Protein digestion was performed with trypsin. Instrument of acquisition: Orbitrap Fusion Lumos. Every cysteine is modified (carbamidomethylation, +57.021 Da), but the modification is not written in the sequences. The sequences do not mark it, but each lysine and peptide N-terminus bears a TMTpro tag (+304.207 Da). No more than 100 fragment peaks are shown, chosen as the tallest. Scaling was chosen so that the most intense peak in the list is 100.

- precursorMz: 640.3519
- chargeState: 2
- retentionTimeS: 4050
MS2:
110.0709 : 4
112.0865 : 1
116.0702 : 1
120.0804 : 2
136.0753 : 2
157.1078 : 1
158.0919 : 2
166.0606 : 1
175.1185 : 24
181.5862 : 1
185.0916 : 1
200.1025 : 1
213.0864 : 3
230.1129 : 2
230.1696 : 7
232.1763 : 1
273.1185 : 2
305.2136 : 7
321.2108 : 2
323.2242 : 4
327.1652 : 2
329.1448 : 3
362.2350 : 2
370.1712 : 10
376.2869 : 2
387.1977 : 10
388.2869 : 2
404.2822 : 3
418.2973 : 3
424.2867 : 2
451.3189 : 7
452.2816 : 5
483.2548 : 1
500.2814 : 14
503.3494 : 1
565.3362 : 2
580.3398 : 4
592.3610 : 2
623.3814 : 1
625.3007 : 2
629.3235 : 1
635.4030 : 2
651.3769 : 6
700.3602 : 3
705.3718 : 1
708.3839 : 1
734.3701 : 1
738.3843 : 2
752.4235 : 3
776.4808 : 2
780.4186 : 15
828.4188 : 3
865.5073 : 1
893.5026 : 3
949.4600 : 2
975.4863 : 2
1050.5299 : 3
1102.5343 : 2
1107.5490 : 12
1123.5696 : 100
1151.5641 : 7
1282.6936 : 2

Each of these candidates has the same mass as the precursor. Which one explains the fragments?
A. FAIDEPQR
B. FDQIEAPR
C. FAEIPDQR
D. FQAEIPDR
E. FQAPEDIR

Pick D, FQAEIPDR.

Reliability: 0.99
Fragment annotation: y1 at 175.12, b4 at 780.42, y4 at 500.28, y3 at 387.20, y3-17 at 370.17, cleaved tag at 305.21, b3 at 651.38, b1 at 452.28, b2 at 580.34, b5 at 893.50, internal-QAE at 329.14, y6 at 700.36, y7 at 828.42, a4 at 752.42, y2-17 at 273.12, imm(F) at 120.08, y1-17 at 158.09, a1 at 424.29, imm(R-17) at 112.09, y4-17 at 483.25, y5 at 629.32, a5 at 865.51, a3 at 623.38, y1-18 at 157.11